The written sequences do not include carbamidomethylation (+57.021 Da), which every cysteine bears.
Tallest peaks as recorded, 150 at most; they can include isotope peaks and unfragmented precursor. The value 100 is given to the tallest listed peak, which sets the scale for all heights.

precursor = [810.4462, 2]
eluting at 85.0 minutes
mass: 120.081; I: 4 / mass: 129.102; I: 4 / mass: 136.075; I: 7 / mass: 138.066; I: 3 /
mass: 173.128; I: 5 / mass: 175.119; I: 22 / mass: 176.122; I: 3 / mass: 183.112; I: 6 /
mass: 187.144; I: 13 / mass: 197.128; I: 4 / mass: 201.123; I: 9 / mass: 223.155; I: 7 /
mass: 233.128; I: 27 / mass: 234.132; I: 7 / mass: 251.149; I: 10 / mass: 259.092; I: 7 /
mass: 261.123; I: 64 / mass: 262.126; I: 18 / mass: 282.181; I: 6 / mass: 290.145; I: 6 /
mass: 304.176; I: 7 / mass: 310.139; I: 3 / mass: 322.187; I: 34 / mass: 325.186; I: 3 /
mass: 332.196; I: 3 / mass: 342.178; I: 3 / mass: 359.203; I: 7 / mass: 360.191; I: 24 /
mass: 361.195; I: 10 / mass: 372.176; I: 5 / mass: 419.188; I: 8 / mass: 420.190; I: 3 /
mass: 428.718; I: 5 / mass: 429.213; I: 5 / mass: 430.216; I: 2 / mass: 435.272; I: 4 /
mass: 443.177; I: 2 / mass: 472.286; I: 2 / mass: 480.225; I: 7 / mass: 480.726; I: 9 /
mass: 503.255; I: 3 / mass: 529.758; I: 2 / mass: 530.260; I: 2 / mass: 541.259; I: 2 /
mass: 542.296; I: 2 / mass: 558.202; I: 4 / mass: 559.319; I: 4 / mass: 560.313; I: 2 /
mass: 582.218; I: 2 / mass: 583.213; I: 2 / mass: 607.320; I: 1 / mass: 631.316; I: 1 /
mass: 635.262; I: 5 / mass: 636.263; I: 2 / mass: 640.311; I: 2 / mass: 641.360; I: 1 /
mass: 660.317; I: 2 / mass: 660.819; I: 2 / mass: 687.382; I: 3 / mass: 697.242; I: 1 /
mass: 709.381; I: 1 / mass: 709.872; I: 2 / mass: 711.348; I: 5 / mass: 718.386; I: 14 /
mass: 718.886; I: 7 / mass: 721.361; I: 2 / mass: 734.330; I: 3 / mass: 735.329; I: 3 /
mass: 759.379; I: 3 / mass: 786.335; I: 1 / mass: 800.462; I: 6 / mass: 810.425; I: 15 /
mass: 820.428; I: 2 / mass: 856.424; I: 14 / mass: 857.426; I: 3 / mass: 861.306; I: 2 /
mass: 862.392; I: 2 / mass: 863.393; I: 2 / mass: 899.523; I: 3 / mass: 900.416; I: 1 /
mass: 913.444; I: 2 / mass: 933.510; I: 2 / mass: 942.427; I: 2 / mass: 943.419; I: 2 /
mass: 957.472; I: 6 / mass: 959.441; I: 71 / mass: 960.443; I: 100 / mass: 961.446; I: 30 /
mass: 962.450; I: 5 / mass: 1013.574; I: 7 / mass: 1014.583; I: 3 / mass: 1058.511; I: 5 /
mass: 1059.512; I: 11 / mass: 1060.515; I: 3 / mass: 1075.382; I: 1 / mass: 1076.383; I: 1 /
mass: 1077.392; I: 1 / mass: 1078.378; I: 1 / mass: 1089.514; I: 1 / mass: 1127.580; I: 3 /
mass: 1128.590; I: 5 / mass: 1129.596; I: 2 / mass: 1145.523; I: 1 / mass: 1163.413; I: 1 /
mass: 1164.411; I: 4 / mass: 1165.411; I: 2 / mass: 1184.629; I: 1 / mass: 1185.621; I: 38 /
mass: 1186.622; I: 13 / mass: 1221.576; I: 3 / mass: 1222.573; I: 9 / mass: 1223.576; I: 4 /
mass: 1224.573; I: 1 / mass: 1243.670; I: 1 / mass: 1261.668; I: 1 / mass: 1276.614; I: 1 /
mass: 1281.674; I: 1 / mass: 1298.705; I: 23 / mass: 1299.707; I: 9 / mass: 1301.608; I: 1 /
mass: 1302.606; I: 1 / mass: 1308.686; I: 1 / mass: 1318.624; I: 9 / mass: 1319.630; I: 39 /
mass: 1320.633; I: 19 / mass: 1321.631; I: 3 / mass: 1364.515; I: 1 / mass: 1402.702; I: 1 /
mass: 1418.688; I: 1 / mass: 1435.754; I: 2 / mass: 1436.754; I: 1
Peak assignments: 1185.621 is y11 | 322.187 is b3 | 1298.705 is y12 | 175.119 is y1 | 718.386 is y13²⁺ | 1186.622 is y11 M+1 | 1299.707 is y12 M+1 | 1013.574 is y9 | 359.203 is y3 | 718.886 is y13²⁺ M+1 | 304.176 is b3-H2O | 800.462 is y7 | 1128.590 is y10 | 559.319 is y5 | 435.272 is b4 | 342.178 is y3-NH3 | 176.122 is y1 M+1 | 687.382 is y6 | 899.523 is y8 | 1014.583 is y9 M+1 | 1435.754 is y13 | 542.296 is y5-NH3 | 472.286 is y4 | 820.428 is b8 | 709.872 is y13-NH3²⁺ | 721.361 is b7 | 1129.596 is y10 M+1 | 933.510 is b9 | 709.381 is y13-H2O²⁺ | 607.320 is b6 | 1243.670 is b12-H2O | 1436.754 is y13 M+1 | 1281.674 is y12-NH3
Possible peptides:
1. ALHLGN(deam)NVLQSLPSR (very high)
Cleavages seen: 12 of 14 | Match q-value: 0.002 | Neutral mass: 1618.878 Da | Order not shown by the fragments: A1-L2, P13-S14

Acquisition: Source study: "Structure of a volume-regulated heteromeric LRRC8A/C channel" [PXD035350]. The study covers Homo sapiens and Mus musculus. Enzymatic digestion was performed using trypsin. Which instrument? Orbitrap Exploris 480.